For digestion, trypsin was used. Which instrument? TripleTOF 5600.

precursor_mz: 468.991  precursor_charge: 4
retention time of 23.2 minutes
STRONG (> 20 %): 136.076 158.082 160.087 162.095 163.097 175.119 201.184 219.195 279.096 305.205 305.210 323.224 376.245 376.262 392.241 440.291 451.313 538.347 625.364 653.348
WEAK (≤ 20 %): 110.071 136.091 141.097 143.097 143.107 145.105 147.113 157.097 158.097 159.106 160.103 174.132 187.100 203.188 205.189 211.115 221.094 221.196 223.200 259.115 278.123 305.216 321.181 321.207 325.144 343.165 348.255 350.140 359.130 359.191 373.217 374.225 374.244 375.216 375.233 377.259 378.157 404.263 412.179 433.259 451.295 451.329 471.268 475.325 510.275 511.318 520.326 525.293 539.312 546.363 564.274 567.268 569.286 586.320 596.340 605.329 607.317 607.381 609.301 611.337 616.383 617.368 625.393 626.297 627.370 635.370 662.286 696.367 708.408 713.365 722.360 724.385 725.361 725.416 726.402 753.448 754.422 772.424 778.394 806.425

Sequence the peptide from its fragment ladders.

The precursor at m/z 468.991 with charge 4+ has a neutral mass of 1871.935 Da.

y ladder as read from the C-terminus, with water plus a proton (19.018) as the base:
y1 451.313: +432.295 = K(+304.21)
y2 538.347: +87.034 = S
y3 625.393: +87.046 = S
y4 772.424: +147.031 = M(+15.99)
Mass difference, last y ion to MH+: 1100.52 = a gap, not read here

b ladder, read from the N-terminal end, beginning with a proton (1.007):
b1 376.245: +375.238 = A with the terminal +304.21
b2 539.312: +163.067 = Y
b3 596.340: +57.028 = G
b4 653.348: +57.008 = G
b5 724.385: +71.037 = A

Joining the ladders at b 724.385 and y 772.424: 377.14 = a gap, not read here

Putting the steps together: [+304.2054]-AYGGA(377.14 Da)M[+15.9949]SSK[+304.2054]. This is not a full sequence.

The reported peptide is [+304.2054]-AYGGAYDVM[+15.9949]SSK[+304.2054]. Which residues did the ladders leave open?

YDV accounts for the 377.14 gap (calc. 377.159).
The peptide's calculated mass is 1871.955 Da.

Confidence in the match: 0.99
Interpreted peaks: immonium Y at 136.076; b1 at 376.245; whole tag at 305.210; y2 at 538.347; b4 at 653.348; y1 at 451.313; a1 at 348.255; b5 at 724.385; a2 at 511.318; y3-H2O at 607.381; b2 at 539.312; y3 at 625.393; y4 at 772.424; y2-H2O at 520.326; b3 at 596.340